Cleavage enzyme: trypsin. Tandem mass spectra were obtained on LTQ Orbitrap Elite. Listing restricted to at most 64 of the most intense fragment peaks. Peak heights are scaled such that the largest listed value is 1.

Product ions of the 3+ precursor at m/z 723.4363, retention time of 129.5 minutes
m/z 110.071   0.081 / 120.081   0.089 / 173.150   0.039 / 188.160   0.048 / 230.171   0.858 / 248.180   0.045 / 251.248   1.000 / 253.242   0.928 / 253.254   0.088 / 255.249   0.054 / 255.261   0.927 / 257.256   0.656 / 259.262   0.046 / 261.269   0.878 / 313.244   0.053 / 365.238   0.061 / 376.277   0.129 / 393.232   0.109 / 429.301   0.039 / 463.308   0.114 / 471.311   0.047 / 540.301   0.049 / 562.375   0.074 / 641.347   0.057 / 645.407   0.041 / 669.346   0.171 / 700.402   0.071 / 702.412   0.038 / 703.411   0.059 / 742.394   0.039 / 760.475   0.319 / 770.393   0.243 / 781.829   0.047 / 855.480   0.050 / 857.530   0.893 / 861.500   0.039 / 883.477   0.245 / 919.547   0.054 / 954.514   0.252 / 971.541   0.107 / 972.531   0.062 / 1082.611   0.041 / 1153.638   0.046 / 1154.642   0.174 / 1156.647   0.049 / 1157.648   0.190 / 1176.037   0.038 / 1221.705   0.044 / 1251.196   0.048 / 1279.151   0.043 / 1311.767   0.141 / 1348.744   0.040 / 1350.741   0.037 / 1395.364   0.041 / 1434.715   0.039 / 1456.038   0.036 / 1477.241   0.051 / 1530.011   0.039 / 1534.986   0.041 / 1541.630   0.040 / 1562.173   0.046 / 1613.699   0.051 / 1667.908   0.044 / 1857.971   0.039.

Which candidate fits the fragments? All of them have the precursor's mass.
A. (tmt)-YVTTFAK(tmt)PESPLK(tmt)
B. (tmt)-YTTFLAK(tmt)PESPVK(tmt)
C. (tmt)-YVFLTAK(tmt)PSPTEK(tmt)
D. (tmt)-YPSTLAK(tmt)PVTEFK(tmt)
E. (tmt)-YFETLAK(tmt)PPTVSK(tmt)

(tmt)-YFETLAK(tmt)PPTVSK(tmt), listed as E. Compare the matched b and y ions: 2 for A, 4 for B, 3 for C, 2 for D and 12 for E.

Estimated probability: 99%
Matched peaks:
y6 857.530
cleaved tag 230.171
y5 760.475
b6 954.514
b5 883.477
b4 770.393
b3 669.346
b7 1311.767
y1 376.277
y2 463.308
b1 393.232
immonium F 120.081
y3 562.375
a1 365.238
a3 641.347
a5 855.480
b2 540.301
y4-H2O 645.407
a4 742.394